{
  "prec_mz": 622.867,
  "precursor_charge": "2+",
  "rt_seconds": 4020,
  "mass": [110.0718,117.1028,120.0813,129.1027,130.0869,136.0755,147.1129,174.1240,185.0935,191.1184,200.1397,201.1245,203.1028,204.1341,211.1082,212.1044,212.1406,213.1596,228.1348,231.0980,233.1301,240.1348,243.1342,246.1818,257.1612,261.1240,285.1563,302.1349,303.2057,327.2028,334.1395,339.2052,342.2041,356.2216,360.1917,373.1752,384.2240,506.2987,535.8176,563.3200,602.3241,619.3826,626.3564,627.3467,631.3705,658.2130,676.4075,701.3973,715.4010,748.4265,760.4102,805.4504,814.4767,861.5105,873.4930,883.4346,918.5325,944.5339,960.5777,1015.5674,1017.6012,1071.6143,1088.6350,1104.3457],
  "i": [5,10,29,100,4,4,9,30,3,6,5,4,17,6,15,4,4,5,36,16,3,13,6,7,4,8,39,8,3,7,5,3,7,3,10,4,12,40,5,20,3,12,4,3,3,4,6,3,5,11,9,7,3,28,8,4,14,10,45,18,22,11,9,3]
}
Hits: {"(cam)-VQVLELPYVK": "80%", "VQVLE(cam)LPYVK": "5%", "something unlisted": "15%"}
These differ only in where the modification sits.
From protein: Leukocyte elastase inhibitor isoform X1 (serpinb1, A0AC58I2K6)
Position in protein: 214-223
Taxon: Danio rerio
Fragment annotation (best match): {"129.1027": "a1", "130.0869": "y1-NH3", "136.0755": "Y immonium", "147.1129": "y1", "200.1397": "int QV-CO", "213.1596": "int VL", "228.1348": "int QV", "233.1301": "int PY-CO", "243.1342": "int LE", "246.1818": "y2", "257.1612": "a2", "261.1240": "int PY", "285.1563": "b2", "342.2041": "int VLE", "356.2216": "int LEL", "360.1917": "int PYV", "384.2240": "b3", "506.2987": "y4", "535.8176": "y9-H2O 2+", "619.3826": "y5", "626.3564": "b5", "748.4265": "y6", "861.5105": "y7", "960.5777": "y8", "1071.6143": "y9-NH3", "1088.6350": "y9"}

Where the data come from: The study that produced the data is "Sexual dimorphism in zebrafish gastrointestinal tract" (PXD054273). Taxonomy: Danio rerio. Sample details: material: gastrointestinal tract. The sample was digested using trypsin. The instrument was Q Exactive HF, and the fragmentation method was HCD.